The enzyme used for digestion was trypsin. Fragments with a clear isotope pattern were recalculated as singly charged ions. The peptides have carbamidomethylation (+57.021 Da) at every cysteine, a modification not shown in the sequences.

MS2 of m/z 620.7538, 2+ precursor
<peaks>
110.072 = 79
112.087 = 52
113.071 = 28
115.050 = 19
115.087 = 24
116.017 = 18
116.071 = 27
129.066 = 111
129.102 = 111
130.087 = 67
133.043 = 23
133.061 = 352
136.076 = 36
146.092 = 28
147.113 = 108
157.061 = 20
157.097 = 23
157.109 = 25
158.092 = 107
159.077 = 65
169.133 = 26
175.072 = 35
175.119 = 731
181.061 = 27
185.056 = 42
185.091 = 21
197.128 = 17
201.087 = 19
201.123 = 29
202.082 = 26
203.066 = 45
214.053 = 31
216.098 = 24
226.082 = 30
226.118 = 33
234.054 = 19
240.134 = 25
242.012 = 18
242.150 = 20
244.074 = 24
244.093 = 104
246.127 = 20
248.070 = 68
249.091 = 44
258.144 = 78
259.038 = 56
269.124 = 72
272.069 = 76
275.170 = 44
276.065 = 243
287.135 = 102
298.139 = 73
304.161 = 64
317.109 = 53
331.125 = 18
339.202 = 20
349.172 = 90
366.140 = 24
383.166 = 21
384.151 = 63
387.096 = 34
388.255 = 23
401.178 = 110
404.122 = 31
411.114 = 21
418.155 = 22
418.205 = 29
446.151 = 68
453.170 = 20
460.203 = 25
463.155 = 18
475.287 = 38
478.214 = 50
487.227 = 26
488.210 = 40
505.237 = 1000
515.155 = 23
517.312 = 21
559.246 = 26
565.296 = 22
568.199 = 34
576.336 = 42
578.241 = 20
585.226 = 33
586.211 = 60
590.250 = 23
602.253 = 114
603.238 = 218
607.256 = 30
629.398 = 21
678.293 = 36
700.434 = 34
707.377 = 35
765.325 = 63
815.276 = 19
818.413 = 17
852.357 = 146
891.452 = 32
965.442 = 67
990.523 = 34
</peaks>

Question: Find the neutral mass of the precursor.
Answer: Using (m/z − 1.00728) × 2, the mass is 1239.493 Da.

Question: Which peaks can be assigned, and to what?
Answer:
mz,ion
129.102,y1-H2O
130.087,y1-NH3
133.043,immonium C(cam)
147.113,y1
248.070,a2
276.065,b2
349.172,y3
383.166,y7^2+
460.203,y4-H2O
478.214,y4
607.256,y5
678.293,y6
765.325,y7
852.357,y8
965.442,y9

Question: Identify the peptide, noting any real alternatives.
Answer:
1. DCLSSAEESDK (0.99)

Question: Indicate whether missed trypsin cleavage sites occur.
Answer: Zero missed sites.

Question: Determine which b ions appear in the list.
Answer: b2.